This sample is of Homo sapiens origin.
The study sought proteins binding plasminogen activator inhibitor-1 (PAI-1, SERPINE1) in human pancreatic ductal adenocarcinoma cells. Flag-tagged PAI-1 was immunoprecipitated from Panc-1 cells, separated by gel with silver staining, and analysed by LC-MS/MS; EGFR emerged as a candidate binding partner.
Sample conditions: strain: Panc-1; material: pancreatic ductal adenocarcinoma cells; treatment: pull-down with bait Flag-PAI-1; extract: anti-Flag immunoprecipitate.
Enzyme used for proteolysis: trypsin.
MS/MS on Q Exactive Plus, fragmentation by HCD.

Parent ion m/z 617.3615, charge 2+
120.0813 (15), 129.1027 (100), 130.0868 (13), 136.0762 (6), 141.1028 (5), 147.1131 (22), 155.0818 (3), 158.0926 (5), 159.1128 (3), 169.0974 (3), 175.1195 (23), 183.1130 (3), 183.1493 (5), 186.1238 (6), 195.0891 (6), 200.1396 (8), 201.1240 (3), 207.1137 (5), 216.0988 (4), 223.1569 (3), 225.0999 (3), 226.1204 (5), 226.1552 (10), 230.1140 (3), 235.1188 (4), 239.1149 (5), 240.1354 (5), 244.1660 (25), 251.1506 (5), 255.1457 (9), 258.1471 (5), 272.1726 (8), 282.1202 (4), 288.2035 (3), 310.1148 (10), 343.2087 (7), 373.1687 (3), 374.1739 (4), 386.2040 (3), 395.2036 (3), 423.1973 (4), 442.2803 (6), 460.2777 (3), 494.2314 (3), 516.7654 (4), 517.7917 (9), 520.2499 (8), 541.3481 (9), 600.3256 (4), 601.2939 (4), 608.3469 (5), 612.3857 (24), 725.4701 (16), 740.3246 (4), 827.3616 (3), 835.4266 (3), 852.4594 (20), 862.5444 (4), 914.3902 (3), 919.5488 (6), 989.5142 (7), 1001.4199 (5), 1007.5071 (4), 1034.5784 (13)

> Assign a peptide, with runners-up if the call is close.
AKN(deam)GHLAVVAPR, high, 99%

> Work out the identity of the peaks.
175.1195 (y1); 272.1726 (y2); 343.2087 (y3); 442.2803 (y4); 541.3481 (y5); 612.3857 (y6); 725.4701 (y7); 919.5488 (y9); 460.2777 (y9(2+)); 1034.5784 (y10); 517.7917 (y10(2+)); 200.1396 (b2); 158.0926 (y1-NH3); 255.1457 (y2-NH3); 183.1130 (b2-NH3); 310.1148 (int. N(deam)GH); 423.1973 (int. N(deam)GHL)